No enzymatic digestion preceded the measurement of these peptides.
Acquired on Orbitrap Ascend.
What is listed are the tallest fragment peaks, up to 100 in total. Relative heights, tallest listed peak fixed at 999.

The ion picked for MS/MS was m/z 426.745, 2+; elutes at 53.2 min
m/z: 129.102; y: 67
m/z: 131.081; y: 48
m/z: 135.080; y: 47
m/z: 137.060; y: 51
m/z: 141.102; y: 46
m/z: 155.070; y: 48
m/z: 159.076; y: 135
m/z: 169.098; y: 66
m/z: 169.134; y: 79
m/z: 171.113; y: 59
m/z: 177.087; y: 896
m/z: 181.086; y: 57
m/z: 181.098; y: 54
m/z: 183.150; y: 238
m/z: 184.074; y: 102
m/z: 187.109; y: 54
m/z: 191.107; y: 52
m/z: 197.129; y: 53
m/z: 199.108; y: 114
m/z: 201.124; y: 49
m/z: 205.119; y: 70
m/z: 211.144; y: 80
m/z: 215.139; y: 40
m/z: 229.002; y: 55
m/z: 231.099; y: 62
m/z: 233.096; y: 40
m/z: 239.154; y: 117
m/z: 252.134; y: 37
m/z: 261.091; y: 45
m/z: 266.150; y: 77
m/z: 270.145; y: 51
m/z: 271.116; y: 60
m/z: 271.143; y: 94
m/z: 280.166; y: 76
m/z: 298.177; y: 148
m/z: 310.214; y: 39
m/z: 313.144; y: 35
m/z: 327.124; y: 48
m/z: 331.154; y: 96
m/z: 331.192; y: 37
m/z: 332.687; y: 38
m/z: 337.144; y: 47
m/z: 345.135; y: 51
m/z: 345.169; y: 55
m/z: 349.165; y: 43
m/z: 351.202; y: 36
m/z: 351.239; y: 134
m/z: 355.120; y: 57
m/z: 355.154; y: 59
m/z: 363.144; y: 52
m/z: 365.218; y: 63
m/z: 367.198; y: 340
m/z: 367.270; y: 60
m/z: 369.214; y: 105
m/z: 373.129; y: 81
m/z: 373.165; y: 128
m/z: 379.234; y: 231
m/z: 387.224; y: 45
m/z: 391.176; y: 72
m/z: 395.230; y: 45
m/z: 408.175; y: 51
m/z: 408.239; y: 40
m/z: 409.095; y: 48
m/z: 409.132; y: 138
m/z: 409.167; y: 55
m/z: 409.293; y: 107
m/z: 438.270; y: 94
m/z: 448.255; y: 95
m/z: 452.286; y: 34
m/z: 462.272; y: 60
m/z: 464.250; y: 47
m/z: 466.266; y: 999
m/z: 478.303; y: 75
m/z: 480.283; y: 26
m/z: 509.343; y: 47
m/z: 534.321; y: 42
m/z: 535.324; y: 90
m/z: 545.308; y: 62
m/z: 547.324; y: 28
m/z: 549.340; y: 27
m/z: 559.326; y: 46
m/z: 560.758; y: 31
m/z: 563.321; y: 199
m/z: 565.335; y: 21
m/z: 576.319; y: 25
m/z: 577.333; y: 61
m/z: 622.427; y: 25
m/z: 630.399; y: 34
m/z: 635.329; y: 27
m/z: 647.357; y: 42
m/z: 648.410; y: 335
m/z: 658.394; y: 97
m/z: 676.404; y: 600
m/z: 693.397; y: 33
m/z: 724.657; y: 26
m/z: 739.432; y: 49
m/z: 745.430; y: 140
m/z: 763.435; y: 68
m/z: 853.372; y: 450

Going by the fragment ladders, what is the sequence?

Neutral mass 851.475 Da (precursor m/z 426.745, 2+).

The b ladder begins at 1.007 (a proton) and is read from the N-terminus:
b2 197.129: +196.122 = tentatively P + V, order unknown
b3 298.177: +101.048 = T
b4 395.230: +97.053 = P
b5 466.266: +71.036 = A
b6 563.321: +97.055 = P
b7 676.404: +113.083 = L/I
b8 763.435: +87.031 = S
End of the b ladder to MH+ - H2O: 71.04 = A

Sequence with mass gaps: (196.122 Da)TPAPLSA. L stands for leucine or isoleucine, which have the same mass.

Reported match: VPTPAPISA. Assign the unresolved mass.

The gap of 196.122 is VP, calculated 196.121.
Whole peptide: calculated 851.475 Da, measured 851.475.

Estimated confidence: fairly high
Runners-up: PVTPAPISA, very low
Annotation (first sequence): 466.266 = b5, 177.087 = y2, 676.404 = b7, 367.198 = internal PTPA, 648.410 = a7, 379.234 = internal PAPI, 563.321 = b6, 298.177 = b3, 745.430 = b8-H2O, 159.076 = y2-H2O, 369.214 = y4-H2O, 658.394 = b7-H2O, 448.255 = b5-H2O, 438.270 = a5, 535.324 = a6, 169.134 = a2, 266.150 = internal PAP, 280.166 = b3-H2O, 763.435 = b8, 545.308 = b6-H2O, 577.333 = internal PTPAPI, 197.129 = b2, 270.145 = internal TPA, 464.250 = internal PTPAP, 387.224 = y4, 395.230 = b4, 252.134 = internal TPA-H2O